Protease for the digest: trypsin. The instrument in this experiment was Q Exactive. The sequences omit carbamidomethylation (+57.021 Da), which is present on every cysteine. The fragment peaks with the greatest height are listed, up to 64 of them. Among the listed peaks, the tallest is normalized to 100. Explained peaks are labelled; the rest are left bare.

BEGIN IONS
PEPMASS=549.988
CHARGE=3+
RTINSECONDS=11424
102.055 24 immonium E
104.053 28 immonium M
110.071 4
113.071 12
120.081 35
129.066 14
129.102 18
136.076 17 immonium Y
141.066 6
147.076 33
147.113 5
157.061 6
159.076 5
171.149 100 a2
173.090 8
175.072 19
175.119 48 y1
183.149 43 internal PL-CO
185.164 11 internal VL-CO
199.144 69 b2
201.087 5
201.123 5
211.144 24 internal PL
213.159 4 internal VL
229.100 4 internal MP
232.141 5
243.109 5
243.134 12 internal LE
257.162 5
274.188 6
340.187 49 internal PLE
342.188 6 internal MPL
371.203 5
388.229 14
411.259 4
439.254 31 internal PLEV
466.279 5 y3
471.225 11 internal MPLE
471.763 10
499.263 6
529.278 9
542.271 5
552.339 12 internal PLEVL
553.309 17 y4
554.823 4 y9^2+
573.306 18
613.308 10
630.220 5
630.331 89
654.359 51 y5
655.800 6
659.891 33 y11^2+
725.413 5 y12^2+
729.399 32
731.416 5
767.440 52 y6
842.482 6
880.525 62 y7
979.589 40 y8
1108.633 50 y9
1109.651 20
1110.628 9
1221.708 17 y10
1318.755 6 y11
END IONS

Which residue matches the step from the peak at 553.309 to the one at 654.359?
Gap of 101.050 observed, consistent with residue mass 101.048 for threonine (T).

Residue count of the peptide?
14 amino acid residues.

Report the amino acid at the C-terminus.
Residue: arginine (R).

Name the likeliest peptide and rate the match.
VVMPLEVLLTSYKR
Chance of being right: 0.99

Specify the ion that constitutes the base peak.
What appears at m/z 171.149 is a2, namely the first 2 residues (VV), charge 1+, minus CO.

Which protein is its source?
PUA domain-containing protein (SHCRBa_044_M03_R_30, A0A059Q2R9, Saccharum hybrid), residues 43 to 56.

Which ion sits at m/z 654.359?
At m/z 654.359 the ion is y5, which denotes the last 5 residues (TSYKR), charge 1+.